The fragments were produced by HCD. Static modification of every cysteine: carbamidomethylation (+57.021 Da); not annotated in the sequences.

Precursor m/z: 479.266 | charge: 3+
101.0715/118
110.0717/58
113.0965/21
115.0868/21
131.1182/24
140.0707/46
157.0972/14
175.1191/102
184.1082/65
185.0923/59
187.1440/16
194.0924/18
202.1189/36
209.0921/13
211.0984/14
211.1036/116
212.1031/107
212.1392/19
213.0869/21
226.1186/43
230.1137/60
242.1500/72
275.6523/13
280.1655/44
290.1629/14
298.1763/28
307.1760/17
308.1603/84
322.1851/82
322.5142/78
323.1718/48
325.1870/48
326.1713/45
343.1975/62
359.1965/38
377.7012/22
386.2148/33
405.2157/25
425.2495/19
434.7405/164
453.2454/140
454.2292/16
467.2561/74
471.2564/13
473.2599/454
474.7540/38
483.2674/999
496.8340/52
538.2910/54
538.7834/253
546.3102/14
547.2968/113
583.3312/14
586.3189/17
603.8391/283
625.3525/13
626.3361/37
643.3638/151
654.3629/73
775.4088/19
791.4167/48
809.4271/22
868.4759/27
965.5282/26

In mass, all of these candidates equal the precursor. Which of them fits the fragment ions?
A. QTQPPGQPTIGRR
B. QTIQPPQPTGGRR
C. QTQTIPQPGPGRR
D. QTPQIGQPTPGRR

B, namely QTIQPPQPTGGRR. For the b and y ions, the match counts are 4 for A, 15 for B, 4 for C and 6 for D.

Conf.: 0.99
Peaks accounted for: y1 175.12, y5 546.31, y6 643.36, y6 2+ 322.19, y7 2+ 386.21, y8 868.48, y8 2+ 434.74, y9 965.53, y9 2+ 483.27, y10 2+ 547.30, y11 2+ 603.84, y12 2+ 654.36, b2 230.11, b3 343.20, b4 471.26, y6-H2O 625.35, y6-NH3 626.34, y7-NH3 2+ 377.70, y9-NH3 2+ 474.75, y10-H2O 2+ 538.29, y10-NH3 2+ 538.78, b2-H2O 212.10, b2-NH3 213.09, b3-H2O 325.19, b3-NH3 326.17, b4-H2O 453.25, b4-NH3 454.23, b7-H2O 775.41, a1 101.07, a2 202.12, precursor-H2O 3+ 473.26, internal QP 226.12, internal IQ 242.15, internal QPP 323.17